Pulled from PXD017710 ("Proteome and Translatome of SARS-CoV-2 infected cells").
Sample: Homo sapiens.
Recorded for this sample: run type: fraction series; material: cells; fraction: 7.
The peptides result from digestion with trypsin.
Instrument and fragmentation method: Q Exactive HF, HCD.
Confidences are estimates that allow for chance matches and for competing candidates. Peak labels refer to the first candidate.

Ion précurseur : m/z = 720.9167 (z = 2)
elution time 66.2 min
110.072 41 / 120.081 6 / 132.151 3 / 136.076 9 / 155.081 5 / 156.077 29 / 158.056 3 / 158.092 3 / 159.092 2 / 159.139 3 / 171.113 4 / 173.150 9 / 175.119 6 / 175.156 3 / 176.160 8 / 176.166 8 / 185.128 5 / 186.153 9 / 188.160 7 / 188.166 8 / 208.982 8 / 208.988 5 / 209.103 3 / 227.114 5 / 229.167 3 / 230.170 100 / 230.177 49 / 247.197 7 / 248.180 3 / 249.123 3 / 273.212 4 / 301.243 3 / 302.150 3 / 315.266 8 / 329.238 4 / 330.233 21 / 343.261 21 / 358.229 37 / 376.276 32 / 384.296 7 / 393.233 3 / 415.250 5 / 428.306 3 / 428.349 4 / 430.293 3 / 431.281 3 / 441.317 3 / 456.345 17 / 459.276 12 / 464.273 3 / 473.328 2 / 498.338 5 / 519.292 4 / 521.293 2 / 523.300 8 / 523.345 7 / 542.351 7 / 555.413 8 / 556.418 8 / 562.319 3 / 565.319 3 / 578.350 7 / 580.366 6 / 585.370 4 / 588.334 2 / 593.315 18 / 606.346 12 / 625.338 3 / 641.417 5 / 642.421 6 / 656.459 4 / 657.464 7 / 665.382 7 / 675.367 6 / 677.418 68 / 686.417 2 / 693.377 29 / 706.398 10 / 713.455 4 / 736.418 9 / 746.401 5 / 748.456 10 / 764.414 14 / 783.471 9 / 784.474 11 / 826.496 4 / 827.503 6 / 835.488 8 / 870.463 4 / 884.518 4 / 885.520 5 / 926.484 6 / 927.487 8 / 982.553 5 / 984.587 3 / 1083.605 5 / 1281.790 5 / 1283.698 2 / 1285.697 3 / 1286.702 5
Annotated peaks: [(120.081, "Imm-F"), (230.170, "tag ion"), (302.150, "internal PGF"), (330.233, "a1"), (358.229, "b1"), (376.276, "y1"), (431.281, "a2"), (459.276, "b2"), (523.345, "y2"), (578.350, "a3"), (580.366, "y3"), (588.334, "b3-H2O"), (606.346, "b3"), (665.382, "a4"), (675.367, "b4-H2O"), (677.418, "y4"), (693.377, "b4"), (736.418, "a5"), (746.401, "b5-H2O"), (748.456, "y5"), (764.414, "b5"), (835.488, "y6"), (982.553, "y7"), (1083.605, "y8")]
Candidate sequences:
1. [TMT6plex]-QTFSAPGFK[TMT6plex] | 99%
PTMs: a TMT 6/10/11-plex tag on the N-terminus and a TMT 6/10/11-plex tag on K9 | Formula: C62[13C]8H107N13[15N]2O17 | Matched intensity: 44% | Protein match: Autophagy-related protein 16-1 (ATG16L1, Q676U5) | Location: 524-532 | Organism: Homo sapiens | Residues the ladder does not order: none